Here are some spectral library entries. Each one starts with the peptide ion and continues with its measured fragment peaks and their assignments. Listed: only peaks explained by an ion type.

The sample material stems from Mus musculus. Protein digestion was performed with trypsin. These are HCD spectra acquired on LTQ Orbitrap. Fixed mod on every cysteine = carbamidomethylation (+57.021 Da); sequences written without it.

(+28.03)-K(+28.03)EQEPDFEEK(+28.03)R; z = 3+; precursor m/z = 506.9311
> 120.080 <326> Imm-F
> 157.170 <400> a1
> 175.119 <609> y1
> 230.646 <360> y3²⁺
> 331.245 <185> y2
> 368.702 <999> y5²⁺
> 460.284 <136> y3
> 474.742 <394> y7²⁺
> 571.309 <200> b4
> 589.331 <250> y4
> 736.400 <244> y5
> 783.389 <344> b6
> 851.425 <168> y6
> 948.479 <299> y7
ID confidence: 90%